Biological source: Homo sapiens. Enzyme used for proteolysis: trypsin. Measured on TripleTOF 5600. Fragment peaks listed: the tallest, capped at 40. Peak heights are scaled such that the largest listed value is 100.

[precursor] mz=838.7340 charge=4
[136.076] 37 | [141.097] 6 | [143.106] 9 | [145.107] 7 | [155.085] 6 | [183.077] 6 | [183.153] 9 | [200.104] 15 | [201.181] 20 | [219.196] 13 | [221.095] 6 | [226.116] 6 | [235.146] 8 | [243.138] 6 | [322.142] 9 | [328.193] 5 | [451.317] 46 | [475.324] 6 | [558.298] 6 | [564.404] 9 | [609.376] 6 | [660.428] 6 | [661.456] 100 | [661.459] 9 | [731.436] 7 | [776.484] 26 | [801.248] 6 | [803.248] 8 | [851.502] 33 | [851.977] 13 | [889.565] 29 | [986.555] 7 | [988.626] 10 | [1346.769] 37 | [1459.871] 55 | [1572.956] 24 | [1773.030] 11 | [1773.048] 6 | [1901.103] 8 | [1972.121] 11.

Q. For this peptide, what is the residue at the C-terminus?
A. K, lysine.

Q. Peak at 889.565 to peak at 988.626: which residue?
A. The two peaks differ by 99.061; this matches valine (V), residue mass 99.068.

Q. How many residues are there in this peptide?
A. 26 residues.

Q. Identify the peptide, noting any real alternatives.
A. {"[iTRAQ8plex]-GIIRPGTAFELLEAQAATGYVIDPIK[iTRAQ8plex]": "very high, 99%"}

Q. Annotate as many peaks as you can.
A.
immonium Y	136.076
int AQ	200.104
int TGY	322.142
y1	451.317
b2	475.324
y2	564.404
b9^2	609.376
y3	661.456
y4	776.484
b13^2	851.502
y5	889.565
b16^2	986.555
y6	988.626
b10	1346.769
b11	1459.871
b12	1572.956
b14	1773.030
b15	1901.103
b16	1972.121

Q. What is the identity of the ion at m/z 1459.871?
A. What appears at m/z 1459.871 is b11, namely the first 11 residues (GIIRPGTAFEL), charge 1+.

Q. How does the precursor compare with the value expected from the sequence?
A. The calculated m/z is 838.7339, so the error is +0.2 ppm.

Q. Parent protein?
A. Plectin (PLEC, Q15149), residues 4093 to 4118.